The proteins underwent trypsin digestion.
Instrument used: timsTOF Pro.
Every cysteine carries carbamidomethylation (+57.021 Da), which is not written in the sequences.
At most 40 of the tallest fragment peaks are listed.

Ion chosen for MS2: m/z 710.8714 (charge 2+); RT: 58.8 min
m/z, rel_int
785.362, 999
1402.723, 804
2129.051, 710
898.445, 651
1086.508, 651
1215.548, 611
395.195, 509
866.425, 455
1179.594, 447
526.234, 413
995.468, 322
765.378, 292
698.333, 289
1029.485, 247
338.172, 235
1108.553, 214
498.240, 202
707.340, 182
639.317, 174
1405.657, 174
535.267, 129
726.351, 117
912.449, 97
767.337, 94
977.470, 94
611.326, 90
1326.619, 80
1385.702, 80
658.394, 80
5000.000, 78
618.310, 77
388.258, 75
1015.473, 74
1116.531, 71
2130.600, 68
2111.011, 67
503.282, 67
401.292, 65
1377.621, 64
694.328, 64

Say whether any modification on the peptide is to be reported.
No, there is none to report.

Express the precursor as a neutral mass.
Mass (neutral) 1419.728 Da, computed as (m/z − 1.00728) × 2.

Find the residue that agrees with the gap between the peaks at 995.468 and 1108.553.
A difference of 113.085 is observed; it matches leucine or isoleucine (L/I), residue mass 113.084.

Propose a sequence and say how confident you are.
QIALETFDDIQK - 0.99

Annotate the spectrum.
- y(3), 388.258
- y(8)^2, 498.240
- y(4), 503.282
- y(5), 618.310
- y(6), 765.378
- y(7), 866.425
- y(8), 995.468
- b(9)-18, 1015.473
- y(9), 1108.553
- y(10), 1179.594